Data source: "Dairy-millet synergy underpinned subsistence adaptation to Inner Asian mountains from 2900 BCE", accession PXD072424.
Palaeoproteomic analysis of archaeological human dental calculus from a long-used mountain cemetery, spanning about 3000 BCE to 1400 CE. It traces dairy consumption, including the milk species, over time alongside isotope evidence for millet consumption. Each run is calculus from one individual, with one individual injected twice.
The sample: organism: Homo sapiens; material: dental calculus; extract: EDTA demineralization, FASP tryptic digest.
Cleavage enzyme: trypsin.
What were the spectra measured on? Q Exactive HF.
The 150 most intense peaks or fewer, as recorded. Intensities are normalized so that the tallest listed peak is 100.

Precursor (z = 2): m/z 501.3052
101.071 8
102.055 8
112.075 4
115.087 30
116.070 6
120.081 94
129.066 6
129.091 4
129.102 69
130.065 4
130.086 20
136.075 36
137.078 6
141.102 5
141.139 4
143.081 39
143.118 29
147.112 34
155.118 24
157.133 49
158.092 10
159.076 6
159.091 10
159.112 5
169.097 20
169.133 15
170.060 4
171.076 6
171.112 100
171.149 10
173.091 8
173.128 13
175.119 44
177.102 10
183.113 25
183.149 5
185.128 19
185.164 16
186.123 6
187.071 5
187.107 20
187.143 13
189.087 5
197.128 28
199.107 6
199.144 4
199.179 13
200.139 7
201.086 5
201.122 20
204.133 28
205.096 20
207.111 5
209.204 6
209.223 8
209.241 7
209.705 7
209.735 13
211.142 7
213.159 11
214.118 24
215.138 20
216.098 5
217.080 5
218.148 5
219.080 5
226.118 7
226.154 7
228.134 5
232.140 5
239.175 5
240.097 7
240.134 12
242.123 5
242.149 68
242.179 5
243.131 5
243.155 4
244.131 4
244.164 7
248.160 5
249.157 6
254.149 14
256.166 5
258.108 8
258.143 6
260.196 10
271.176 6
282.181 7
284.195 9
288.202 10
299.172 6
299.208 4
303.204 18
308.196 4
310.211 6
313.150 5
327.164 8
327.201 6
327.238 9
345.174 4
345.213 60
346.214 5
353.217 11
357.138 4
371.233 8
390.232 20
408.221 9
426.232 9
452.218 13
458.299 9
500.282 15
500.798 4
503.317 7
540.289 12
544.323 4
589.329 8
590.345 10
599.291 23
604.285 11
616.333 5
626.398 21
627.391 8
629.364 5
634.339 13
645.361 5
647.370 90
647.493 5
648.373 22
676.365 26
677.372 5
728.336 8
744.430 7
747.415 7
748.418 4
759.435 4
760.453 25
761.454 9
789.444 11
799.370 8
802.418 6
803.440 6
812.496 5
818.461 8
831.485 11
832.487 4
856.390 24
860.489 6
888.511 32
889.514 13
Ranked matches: {"LGAIGSLSVGK": "99%"}
Mods: none | Chemical formula: C44H80N12O14 | Precursor error: +4.1 ppm | Intensity explained: 33% | Bond coverage: 10 of 10 | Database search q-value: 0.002 | Neutral mass: 1000.596 Da | Order taken from the database: none
Marked peaks: 129.102 (y1-H2O), 130.086 (y1-NH3), 143.118 (a2), 147.112 (y1), 171.112 (b2), 186.123 (y2-H2O), 187.107 (y2-NH3), 204.133 (y2), 240.134 (internal IGS-H2O), 242.149 (b3), 243.155 (b3 iso1), 258.143 (internal IGS), 299.172 (internal GAIG), 303.204 (y3), 345.174 (internal GSLS), 390.232 (y4), 503.317 (y5), 590.345 (y6), 629.364 (y7-H2O), 647.370 (y7), 648.373 (y7 iso1), 760.453 (y8), 761.454 (y8 iso1), 831.485 (y9), 832.487 (y9 iso1), 888.511 (y10), 889.514 (y10 iso1)